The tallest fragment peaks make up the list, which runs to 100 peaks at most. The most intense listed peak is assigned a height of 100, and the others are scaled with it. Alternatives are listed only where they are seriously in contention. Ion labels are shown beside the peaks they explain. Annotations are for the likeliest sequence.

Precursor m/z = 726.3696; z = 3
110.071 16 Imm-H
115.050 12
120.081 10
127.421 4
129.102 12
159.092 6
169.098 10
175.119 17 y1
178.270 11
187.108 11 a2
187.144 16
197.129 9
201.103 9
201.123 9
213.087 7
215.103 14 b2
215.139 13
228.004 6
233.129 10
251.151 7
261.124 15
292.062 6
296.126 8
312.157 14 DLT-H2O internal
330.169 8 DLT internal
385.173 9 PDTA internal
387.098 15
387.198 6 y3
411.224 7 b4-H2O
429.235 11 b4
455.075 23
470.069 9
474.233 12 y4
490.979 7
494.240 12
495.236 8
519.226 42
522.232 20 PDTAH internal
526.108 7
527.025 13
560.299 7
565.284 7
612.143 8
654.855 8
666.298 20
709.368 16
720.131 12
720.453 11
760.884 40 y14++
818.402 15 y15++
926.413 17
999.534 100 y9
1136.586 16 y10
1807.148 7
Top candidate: VDLTLDPDTAHPALMLSPDR (90%)
PTMs: none
Theoretical neutral mass: 2176.0834 Da
Explained intensity: 42%
Bonds covered: 9 of 19
Protein match: E3 ubiquitin-protein ligase TRIM41 (TRIM41, Q8WV44)
Taxon: Homo sapiens
Order taken from the database: V1-D2, L3-T4, P7-A10, P12-L16, P18-D19

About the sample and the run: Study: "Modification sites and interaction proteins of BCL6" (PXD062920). Derived from Homo sapiens. Experimental condition: material: BCL6 immunocomplex gel band; extract: BCL6 immunoprecipitation, in-gel trypsin digest; treatment: bait: BCL6. Enzyme used for proteolysis: trypsin. MS/MS on Orbitrap Fusion Lumos, fragmentation by HCD.